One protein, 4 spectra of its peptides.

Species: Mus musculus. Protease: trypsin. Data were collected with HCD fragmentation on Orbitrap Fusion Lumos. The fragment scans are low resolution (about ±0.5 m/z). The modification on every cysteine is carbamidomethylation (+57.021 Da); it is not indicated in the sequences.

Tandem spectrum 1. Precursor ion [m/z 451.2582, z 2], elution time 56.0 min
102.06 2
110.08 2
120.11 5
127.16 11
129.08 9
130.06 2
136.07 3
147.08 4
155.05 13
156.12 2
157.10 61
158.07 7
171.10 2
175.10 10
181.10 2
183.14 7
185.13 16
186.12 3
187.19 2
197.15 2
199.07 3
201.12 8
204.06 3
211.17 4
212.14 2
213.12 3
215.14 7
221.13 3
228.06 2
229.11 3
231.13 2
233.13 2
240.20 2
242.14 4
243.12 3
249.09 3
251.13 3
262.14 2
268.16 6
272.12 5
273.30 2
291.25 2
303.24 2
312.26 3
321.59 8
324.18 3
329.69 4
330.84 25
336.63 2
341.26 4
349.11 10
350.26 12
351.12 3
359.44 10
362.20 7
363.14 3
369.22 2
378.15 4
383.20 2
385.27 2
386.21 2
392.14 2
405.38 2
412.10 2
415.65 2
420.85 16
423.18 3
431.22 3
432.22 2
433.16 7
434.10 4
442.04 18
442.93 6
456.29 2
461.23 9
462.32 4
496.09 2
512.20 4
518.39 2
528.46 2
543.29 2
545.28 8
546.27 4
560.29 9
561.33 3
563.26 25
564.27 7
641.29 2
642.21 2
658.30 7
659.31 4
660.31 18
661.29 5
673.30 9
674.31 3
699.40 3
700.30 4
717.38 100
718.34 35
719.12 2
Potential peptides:
1. AIGPLTSSR [very strong]
Fragment assignments: {"y(1)": 175.10, "y(2)": 262.14, "y(3)": 349.11, "y(5)": 563.26, "y(6)": 660.31, "y(6)(2+)": 330.84, "y(7)": 717.38, "y(7)(2+)": 359.44, "b(2)": 185.13, "b(3)": 242.14, "y(4)-17": 433.16, "y(5)-18": 545.28, "y(7)-17": 700.30, "y(7)-18(2+)": 350.26, "a(2) or y(1)-18": 157.10, "precursor-18(2+)": 442.04, "y(5)+i": 564.27, "y(6)+i": 661.29, "y(7)+i": 718.34}

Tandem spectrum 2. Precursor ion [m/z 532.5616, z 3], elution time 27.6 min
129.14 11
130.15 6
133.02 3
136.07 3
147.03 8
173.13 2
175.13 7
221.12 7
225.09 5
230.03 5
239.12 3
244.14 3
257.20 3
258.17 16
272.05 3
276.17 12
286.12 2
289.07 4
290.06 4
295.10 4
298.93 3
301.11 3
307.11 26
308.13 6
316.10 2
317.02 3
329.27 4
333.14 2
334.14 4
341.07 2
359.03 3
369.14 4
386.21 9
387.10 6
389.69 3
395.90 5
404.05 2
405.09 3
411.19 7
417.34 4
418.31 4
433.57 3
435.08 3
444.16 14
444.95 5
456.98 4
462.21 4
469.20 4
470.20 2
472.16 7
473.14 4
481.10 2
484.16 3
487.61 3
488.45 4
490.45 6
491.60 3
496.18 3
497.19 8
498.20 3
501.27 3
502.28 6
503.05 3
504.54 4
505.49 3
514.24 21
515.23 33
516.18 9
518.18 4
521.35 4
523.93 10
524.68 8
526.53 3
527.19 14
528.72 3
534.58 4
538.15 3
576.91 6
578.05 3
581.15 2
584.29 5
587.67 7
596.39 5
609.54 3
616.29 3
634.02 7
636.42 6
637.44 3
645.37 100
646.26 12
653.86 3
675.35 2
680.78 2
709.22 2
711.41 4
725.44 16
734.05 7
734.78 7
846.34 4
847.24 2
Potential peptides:
1. RGDDGDRDSTVDCK [very strong]
Fragment assignments: {"y(1)": 147.03, "y(2)": 307.11, "y(6)": 709.22, "b(5)": 501.27, "b(6)": 616.29, "b(7)(3+)": 258.17, "b(12)(2+)": 645.37, "b(13)(2+)": 725.44, "a(1) or y(1)-18": 129.14, "b(4) or b(8)(2+)": 444.16}

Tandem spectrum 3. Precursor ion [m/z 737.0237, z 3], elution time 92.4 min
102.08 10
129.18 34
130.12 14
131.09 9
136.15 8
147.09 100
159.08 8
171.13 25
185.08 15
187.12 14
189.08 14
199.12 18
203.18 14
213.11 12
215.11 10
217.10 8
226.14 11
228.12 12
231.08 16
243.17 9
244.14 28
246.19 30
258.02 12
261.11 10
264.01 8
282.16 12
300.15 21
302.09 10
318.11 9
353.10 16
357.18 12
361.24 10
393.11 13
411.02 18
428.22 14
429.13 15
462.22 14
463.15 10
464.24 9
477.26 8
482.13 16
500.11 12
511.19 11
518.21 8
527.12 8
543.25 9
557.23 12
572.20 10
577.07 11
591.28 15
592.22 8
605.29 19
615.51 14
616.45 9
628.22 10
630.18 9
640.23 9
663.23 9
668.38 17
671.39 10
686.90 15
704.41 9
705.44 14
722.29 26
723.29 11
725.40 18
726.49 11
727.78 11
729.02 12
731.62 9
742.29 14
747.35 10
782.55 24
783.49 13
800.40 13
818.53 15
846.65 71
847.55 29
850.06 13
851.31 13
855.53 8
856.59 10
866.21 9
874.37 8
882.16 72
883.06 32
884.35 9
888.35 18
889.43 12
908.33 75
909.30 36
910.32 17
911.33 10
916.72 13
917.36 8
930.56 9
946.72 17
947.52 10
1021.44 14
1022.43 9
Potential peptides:
1. ESTEAGALDKSVLGEMETDVK [very strong]
Fragment assignments: {"y(1)": 147.09, "y(2)": 246.19, "y(3)": 361.24, "y(4)": 462.22, "y(5)": 591.28, "y(6)": 722.29, "y(7)": 851.31, "y(8)": 908.33, "y(9)": 1021.44, "y(12)(2+)": 668.38, "y(14)(2+)": 782.55, "y(16)(2+)": 846.65, "y(17)(2+)": 882.16, "y(18)(2+)": 946.72, "b(2)": 217.10, "b(3)": 318.11, "b(5)": 518.21, "y(1)-18": 129.18, "b(6)-18": 557.23, "b(7)-18": 628.22, "a(1)": 102.08, "a(2)": 189.08, "b(9) or b(17)(2+)": 874.37, "y(6)+i": 723.29, "y(8)+i": 909.30, "y(9)+i": 1022.43}

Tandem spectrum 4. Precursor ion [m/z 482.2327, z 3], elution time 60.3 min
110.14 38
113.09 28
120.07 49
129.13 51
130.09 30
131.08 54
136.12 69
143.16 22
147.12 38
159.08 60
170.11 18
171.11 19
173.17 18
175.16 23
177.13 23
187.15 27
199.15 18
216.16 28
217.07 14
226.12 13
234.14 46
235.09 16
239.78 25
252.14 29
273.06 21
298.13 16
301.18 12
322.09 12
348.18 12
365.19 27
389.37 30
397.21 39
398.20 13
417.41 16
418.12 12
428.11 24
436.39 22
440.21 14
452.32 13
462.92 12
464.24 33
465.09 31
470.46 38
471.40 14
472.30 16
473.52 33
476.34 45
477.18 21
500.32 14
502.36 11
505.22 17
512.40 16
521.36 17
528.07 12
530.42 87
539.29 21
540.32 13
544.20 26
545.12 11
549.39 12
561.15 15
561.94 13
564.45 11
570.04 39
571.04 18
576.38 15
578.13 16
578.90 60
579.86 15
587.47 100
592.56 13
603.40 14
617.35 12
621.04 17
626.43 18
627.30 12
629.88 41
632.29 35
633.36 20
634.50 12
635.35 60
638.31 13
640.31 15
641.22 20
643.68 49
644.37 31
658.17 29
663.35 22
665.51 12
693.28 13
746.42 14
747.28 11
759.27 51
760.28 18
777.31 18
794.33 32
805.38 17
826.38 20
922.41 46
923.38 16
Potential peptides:
1. GTINHYTNFYSK [very strong]
Fragment assignments: {"y(1)": 147.12, "y(2)": 234.14, "y(3)": 397.21, "y(4)": 544.20, "y(6)": 759.27, "y(7)": 922.41, "y(8)(2+)": 530.42, "y(9)(2+)": 587.47, "y(10)(2+)": 643.68, "b(2)": 159.08, "y(1)-18": 129.13, "y(2)-18": 216.16, "y(5)-18": 640.31, "b(5)-18": 505.22, "a(2)": 131.08, "precursor-18(3+)": 476.34, "immonium H": 110.14, "immonium F": 120.07, "immonium Y": 136.12, "y(3)+i": 398.20, "y(4)+i": 545.12, "y(6)+i": 760.28, "y(7)+i": 923.38}

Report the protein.
Cullin-7 (Cul7, Q8VE73).